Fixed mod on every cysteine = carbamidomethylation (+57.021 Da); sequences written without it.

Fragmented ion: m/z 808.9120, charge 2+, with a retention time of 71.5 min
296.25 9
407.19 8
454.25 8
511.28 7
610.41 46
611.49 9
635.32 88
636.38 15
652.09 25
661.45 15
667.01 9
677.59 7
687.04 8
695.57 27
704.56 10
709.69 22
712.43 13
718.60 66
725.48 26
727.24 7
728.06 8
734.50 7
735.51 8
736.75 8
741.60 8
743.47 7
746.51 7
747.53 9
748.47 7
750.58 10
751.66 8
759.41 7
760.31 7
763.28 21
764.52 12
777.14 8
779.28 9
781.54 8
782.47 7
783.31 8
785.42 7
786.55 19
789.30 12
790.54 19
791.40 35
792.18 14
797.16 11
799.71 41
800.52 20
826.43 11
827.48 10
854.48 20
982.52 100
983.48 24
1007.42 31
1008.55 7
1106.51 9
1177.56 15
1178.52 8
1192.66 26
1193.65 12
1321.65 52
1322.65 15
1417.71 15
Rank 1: KAPTLVDEQPLENY [99%]
PTMs: none | Elemental formula: C72H113N17O25 | Monoisotopic mass: 1615.8094 Da | Mass error: +0.1 ppm | Protein match: Pepsin A-3 (PGA3, P0DJD8) | Position in protein: 58-71 | Observed mass: 1615.809 Da
Peaks accounted for:
mz,ion
296.25,y2
407.19,y3-H2O
511.28,b5
610.41,b6
611.49,b6 M+1
635.32,y5
636.38,y5 M+1
661.45,b12++
718.60,b13++
725.48,b7
763.28,y6
799.71,parent-H2O++
826.43,a8
854.48,b8
982.52,b9
983.48,b9 M+1
1007.42,y8
1008.55,y8 M+1
1106.51,y9
1192.66,b11
1193.65,b11 M+1
1321.65,b12
1322.65,b12 M+1
1417.71,y12

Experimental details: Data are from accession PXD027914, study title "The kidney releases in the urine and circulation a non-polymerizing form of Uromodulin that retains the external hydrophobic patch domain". Sample: Homo sapiens. Sample conditions: method: Orbitrap Fusion Lumos, chymotrypsin digest, CID. Proteins were digested with chymotrypsin. These are CID spectra. Expect fragment mass errors of up to 0.5 m/z.